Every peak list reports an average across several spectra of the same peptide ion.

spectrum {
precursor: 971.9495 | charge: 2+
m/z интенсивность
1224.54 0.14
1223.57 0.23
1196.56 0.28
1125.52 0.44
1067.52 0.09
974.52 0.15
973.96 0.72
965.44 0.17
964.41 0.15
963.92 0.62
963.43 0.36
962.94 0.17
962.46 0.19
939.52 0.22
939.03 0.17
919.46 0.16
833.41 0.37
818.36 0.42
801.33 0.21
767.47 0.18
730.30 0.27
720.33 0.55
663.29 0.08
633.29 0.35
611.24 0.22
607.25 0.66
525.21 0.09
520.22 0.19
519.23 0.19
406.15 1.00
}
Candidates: {"FEEINNAYEILSDEEK": 0.99}
Chemical formula: C85H127N19O33 | Residues whose order the peaks leave open: F1-E3, D13-K16
Peak annotations: 406.15 = b3 | 607.25 = y5 | 963.92 = precursor-17^2+ isotope | 720.33 = y6 | 1125.52 = y9 | 818.36 = b7 | 833.41 = y7 | 963.43 = precursor-17^2+ | 633.29 = b5 | 1196.56 = y10 | 730.30 = b6-17 | 1223.57 = b10 | 801.33 = b7-17 | 962.46 = y8 | 519.23 = b4 | 520.22 = y4 | 962.94 = precursor-18^2+ | 964.41 = b8-17

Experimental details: Sample organism: Zea mays. Ion dissociation was performed by CID.